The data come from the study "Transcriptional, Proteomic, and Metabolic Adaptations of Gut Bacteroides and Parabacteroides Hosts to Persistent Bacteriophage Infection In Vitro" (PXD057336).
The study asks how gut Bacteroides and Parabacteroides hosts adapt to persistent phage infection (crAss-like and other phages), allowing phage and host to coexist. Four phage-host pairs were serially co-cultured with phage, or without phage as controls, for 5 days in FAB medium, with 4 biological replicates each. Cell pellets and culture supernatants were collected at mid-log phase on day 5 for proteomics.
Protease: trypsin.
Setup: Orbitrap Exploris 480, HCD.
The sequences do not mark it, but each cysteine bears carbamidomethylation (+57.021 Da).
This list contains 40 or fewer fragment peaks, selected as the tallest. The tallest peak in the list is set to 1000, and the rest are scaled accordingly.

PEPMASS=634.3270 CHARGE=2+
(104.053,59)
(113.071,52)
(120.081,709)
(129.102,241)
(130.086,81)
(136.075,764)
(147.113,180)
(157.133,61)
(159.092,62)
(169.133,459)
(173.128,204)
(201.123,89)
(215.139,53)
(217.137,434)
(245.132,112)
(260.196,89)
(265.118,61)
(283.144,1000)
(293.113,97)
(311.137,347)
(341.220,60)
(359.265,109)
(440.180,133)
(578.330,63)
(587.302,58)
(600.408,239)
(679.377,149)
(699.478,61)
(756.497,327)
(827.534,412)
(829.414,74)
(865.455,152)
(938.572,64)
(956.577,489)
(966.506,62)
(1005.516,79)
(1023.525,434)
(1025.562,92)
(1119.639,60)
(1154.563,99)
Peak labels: y1 +K at 147.11, y5 at 578.33, y6 +T at 679.38, y7 +W at 865.46, y8 +T at 966.51, y9 +G at 1023.53, y10 +M at 1154.56, b2 +LM at 245.13, y1-H2O at 129.10, y1-NH3 at 130.09, y9-H2O at 1005.52, a2 at 217.14, Imm-M at 104.05, Imm-F at 120.08, Imm-W at 159.09
Interpretation: LMGTWTFNAVK, probability 0.99
Modifications: none
Elemental formula: C59H90N14O15S
Precursor error: -2.9 ppm
Intensity explained: 35%
Bond coverage: 7 of 10
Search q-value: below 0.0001
Neutral mass: 1266.639 Da
Order not fixed by the main ion series: F7-V10
Likely interfering peptide: FYEAGVGAIVLK (2+), giving y2 at 260.20, b2 at 311.14, y3 at 359.27, b3 at 440.18, y6 at 600.41, y7 at 699.48, y8 at 756.50, y9 at 827.53, y10 at 956.58, y11 at 1119.64